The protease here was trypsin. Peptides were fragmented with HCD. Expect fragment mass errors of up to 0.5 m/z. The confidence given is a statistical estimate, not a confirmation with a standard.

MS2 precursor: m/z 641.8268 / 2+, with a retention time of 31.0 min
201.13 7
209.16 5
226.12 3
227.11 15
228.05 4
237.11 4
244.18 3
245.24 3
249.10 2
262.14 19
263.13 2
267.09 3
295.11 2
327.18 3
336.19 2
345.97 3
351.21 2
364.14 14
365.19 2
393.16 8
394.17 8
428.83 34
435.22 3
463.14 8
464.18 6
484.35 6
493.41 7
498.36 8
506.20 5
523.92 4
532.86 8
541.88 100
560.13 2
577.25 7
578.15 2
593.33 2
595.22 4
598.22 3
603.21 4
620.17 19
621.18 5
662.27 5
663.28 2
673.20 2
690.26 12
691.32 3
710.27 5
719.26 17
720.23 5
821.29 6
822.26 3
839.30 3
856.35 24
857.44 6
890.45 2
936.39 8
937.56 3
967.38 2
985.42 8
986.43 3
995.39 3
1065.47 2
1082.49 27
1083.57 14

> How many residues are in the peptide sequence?
Number of residues: 11.

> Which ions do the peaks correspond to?
262.14 is y2, 393.16 is y3, 506.20 is y4, 620.17 is y5, 719.26 is y6, 856.35 is y7, 428.83 is y7++, 985.42 is y8, 1082.49 is y9, 541.88 is y9++, 201.13 is b2, 663.28 is b6, 890.45 is b8, 244.18 is y2-H2O, 603.21 is y5-NH3, 839.30 is y7-NH3, 967.38 is y8-H2O, 1065.47 is y9-NH3, 532.86 is y9-H2O++, 621.18 is y5 M+1, 720.23 is y6 M+1, 857.44 is y7 M+1, 986.43 is y8 M+1, 1083.57 is y9 M+1

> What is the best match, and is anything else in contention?
SLPEHVNLMDK - very high

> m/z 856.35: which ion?
m/z 856.35 corresponds to y7, i.e. the last 7 residues (HVNLMDK), charge 1+.